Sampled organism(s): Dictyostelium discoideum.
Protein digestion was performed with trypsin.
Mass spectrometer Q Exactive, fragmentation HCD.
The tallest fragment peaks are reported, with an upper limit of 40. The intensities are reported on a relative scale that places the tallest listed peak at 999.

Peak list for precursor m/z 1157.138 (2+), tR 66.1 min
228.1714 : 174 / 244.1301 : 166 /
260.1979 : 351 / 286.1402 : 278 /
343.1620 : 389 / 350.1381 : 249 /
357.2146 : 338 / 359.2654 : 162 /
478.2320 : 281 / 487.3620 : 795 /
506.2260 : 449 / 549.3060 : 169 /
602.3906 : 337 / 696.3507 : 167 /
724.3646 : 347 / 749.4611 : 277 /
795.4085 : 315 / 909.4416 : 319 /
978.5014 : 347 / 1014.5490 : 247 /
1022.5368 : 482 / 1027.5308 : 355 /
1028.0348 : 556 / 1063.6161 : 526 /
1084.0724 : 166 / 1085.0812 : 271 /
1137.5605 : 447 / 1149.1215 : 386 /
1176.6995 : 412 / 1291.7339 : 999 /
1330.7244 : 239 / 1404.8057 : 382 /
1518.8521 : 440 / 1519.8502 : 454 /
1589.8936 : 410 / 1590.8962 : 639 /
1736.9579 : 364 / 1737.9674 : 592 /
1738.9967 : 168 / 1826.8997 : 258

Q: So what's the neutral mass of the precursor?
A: Applying (m/z − 1.00728) × 2 yields 2312.261 Da.

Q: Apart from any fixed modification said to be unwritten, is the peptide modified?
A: None.

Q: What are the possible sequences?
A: VKEGYFANIDINSLFDKVIK (0.99)

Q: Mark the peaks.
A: 1291.7339 -> y_11, 487.3620 -> y_4, 1590.8962 -> y_14 isotope, 1737.9674 -> y_15 isotope, 1028.0348 -> b_18(2+) isotope, 1063.6161 -> y_9, 1022.5368 -> b_9, 1519.8502 -> y_13 isotope, 1137.5605 -> b_10, 1518.8521 -> y_13, 1176.6995 -> y_10, 1589.8936 -> y_14, 343.1620 -> internal NID, 1404.8057 -> y_12, 1736.9579 -> y_15, 1027.5308 -> b_18(2+), 260.1979 -> y_2, 724.3646 -> b_6, 357.2146 -> b_3, 602.3906 -> y_5, 909.4416 -> b_8, 795.4085 -> b_7, 478.2320 -> internal KEGY, 749.4611 -> y_6, 1826.8997 -> b_16, 350.1381 -> internal EGY, 228.1714 -> b_2, 244.1301 -> internal DK, 1084.0724 -> b_19(2+), 359.2654 -> y_3